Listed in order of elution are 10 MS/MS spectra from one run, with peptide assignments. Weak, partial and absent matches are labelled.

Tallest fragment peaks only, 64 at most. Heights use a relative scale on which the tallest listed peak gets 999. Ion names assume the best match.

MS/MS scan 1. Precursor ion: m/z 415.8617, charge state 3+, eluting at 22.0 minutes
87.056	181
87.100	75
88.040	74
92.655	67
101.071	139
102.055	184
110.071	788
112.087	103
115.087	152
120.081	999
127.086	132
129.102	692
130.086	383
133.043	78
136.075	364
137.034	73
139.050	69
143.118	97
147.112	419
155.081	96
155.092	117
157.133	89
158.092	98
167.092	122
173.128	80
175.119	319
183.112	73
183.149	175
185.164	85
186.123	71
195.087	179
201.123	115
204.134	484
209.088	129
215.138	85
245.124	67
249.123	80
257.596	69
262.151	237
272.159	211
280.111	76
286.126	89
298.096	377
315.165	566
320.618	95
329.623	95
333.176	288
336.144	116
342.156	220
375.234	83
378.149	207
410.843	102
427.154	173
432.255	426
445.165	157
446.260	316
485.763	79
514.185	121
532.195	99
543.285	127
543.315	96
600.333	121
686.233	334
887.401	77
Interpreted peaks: y1 = 147.112, y2 = 204.134, y3 = 333.176, y3^2 = 167.092, y4 = 446.260, y5 = 543.315, y5^2 = 272.159, y6 = 600.333, b2 = 298.096, b3 = 445.165, b4 = 532.195, y1-H2O = 129.102, y1-NH3 = 130.086, y2-H2O = 186.123, y3-H2O = 315.165, b3-H2O = 427.154, b4-H2O = 514.185, b4-H2O^2 = 257.596, b6-NH3 = 686.233, int GP-CO = 127.086, int GP = 155.081, imm. N = 87.056, imm. E = 102.055, imm. H = 110.071, imm. F = 120.081, imm. C(cam) = 133.043
Top hit: HC[+57.0215]FSNGPIEGK - near certain

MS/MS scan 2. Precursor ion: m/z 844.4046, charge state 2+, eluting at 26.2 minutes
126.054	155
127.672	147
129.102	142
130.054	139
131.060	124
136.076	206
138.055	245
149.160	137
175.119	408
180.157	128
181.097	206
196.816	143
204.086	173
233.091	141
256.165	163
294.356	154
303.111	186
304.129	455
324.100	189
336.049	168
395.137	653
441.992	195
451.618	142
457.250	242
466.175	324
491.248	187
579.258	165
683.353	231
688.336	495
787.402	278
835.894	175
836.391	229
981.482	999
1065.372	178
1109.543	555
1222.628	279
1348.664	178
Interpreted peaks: y1 = 175.119, y4 = 457.250, y7 = 688.336, y8 = 787.402, y10 = 981.482, y10^2 = 491.248, y11 = 1109.543, y12 = 1222.628, b2 = 324.100, b3 = 395.137, b4 = 466.175, b5 = 579.258, prec-NH3^2 = 835.894, int AAL = 256.165, int C[+57.0215]AA = 303.111, imm. Y = 136.076, prec-NH3^2 M+1 = 836.391
Top hit: YC[+57.0215]AALQHGVGSSPGQR - near certain

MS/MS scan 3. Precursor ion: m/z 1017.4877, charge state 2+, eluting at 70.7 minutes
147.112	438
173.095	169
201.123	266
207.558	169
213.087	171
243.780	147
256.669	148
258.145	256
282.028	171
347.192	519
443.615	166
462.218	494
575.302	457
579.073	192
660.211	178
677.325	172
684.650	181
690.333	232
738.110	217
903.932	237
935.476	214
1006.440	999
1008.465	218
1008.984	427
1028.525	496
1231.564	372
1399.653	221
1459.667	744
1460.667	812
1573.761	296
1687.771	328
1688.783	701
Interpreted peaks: y1 = 147.112, y3 = 347.192, y4 = 462.218, y5 = 575.302, y6 = 690.333, y9 = 1028.525, b8 = 1006.440, b10 = 1231.564, b12 = 1459.667, b14 = 1687.771, y2-H2O = 258.145, a2 = 201.123, int DP = 213.087, b12 M+1 = 1460.667
Top hit: EVTEFERDPQLDIDAEK - very likely

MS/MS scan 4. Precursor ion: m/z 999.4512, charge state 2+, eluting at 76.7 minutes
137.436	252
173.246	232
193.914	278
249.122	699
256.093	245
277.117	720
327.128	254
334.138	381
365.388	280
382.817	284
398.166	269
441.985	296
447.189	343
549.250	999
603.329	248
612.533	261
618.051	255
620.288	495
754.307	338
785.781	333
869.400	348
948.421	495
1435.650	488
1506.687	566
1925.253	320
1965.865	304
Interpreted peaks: y5 = 549.250, y6 = 620.288, y9 = 948.421, y14 = 1435.650, y15 = 1506.687, b2 = 277.117, b3 = 334.138, a2 = 249.122
Top hit: FEGSAASESALEQAAKEESG - very likely

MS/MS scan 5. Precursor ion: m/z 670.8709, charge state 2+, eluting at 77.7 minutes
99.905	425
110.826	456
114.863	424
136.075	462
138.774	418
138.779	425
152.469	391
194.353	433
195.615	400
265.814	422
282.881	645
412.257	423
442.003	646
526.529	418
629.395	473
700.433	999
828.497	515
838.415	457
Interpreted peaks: y7 = 629.395, y8 = 700.433, y9 = 828.497
Top hit: MGPNIQAGAGLLAK - toss-up

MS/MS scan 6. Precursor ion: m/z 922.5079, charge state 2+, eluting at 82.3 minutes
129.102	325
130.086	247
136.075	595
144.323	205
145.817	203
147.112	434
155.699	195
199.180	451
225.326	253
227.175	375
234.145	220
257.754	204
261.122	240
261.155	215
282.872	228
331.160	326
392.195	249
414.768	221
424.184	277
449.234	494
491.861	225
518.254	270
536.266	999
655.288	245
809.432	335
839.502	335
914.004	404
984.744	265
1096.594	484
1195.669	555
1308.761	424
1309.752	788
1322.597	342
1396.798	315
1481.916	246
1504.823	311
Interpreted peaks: y1 = 147.112, y2 = 234.145, y4 = 449.234, y5 = 536.266, y14^2 = 809.432, b2 = 227.175, b7 = 839.502, b9 = 1096.594, b10 = 1195.669, b11 = 1308.761, y1-H2O = 129.102, y1-NH3 = 130.086, y3-NH3 = 331.160, y5-H2O = 518.254, a2 = 199.180, prec-NH3^2 = 914.004
Top hit: IIVDELRQEVISTNSK - near certain

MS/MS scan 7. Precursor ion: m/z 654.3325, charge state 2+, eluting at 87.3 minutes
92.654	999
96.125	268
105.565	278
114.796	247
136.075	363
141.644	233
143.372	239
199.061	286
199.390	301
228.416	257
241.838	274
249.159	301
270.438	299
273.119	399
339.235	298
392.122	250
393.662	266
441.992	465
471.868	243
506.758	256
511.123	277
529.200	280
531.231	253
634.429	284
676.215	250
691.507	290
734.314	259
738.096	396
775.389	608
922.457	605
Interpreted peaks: y7 = 775.389, y8 = 922.457, b3 = 273.119
Top hit: TGNIFGIDDTVR - very likely

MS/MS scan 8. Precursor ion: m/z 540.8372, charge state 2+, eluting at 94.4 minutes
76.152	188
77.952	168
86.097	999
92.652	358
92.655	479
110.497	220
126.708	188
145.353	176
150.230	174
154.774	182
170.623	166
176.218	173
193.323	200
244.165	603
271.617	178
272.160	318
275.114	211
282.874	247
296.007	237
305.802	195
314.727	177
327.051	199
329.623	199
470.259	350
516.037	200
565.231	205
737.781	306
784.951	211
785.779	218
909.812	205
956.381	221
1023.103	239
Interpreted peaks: y2 = 244.165, y4 = 470.259, b3 = 272.160, imm. L/I = 86.097
Top hit: TGLLLLPEPK - very likely

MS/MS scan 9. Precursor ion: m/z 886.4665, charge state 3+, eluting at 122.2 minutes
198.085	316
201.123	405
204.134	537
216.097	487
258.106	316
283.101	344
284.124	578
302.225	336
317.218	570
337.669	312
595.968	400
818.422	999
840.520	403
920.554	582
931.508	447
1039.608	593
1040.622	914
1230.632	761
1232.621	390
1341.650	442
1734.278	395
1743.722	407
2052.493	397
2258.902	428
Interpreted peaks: y2 = 204.134, y3 = 317.218, y8 = 818.422, y9 = 931.508, y13 = 1230.632, b8 = 840.520, b10 = 1039.608, y14-H2O = 1341.650, int SQ-H2O = 198.085, int SL = 201.123, int SQ = 216.097, int QE = 258.106
Top hit: KLPLTSLSQAMQEGGGQLGDESLIGK - very likely

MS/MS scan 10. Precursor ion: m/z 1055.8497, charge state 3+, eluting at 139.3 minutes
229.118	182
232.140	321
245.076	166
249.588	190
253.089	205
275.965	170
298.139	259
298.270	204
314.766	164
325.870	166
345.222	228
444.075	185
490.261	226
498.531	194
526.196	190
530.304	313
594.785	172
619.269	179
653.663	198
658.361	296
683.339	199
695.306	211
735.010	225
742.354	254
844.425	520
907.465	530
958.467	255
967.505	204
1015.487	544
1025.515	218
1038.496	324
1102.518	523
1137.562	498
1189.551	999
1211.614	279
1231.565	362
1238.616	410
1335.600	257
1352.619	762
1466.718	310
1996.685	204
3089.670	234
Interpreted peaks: y2 = 232.140, y3 = 345.222, y5 = 530.304, y6 = 658.361, y8 = 844.425, y9 = 958.467, y10 = 1015.487, y11 = 1102.518, y12 = 1189.551, y13 = 1352.619, b7 = 695.306, b9 = 907.465, b10 = 1038.496, b11 = 1137.562, b12 = 1238.616, y13-NH3 = 1335.600
Top hit: IASGNDHLVMVTLEGYLYSSGNGEQGQLGR - near certain

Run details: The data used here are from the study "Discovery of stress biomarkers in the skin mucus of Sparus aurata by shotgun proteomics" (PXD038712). The sample analysed here came from Sparus aurata. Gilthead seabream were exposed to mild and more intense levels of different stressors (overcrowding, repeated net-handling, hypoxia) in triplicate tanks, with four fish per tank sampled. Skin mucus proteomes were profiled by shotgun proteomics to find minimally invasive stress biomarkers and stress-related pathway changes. The sample: material: skin mucus; treatment: hypoxia. The protease used was trypsin. The experiment used Q Exactive as its mass spectrometer.